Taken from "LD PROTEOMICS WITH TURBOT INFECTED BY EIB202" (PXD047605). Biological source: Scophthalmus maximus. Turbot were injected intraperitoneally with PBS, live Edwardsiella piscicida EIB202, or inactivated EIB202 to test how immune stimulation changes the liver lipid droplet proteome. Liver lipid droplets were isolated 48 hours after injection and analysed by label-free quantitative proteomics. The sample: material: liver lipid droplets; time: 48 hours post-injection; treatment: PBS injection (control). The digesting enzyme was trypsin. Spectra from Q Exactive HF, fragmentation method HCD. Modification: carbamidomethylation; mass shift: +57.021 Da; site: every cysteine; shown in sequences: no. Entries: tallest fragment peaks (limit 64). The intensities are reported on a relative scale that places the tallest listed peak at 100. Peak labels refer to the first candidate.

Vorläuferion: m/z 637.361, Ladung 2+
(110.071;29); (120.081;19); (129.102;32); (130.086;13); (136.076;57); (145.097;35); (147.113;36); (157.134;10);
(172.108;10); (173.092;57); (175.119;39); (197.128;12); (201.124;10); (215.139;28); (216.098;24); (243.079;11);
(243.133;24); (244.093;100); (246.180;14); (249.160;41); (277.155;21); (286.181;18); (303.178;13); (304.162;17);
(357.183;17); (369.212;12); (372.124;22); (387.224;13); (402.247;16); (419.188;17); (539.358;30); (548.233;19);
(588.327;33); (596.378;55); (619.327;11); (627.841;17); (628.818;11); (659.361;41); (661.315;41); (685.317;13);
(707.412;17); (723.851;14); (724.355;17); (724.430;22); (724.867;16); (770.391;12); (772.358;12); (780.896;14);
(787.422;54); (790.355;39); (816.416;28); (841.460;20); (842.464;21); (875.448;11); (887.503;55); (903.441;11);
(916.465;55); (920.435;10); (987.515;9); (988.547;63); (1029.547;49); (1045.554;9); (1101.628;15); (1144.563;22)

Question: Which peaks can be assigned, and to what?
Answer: y1 147.11, y2 246.18, y5 539.36, y6 596.38, y7 724.43, y8 887.50, y9 988.55, y10 1101.63, b2 173.09, b3 286.18, b4 387.22, y1-18 129.10, y1-17 130.09, y7-17 707.41, b4-18 369.21, b6-17 661.32, a2 145.10, Imm-Y 136.08

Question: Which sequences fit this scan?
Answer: TALTYQGPPVVK
Confidence in the match: firm

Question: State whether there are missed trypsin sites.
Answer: It has none.

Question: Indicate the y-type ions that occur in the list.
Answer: y1, y2, y5, y6, y7, y8, y9 and y10.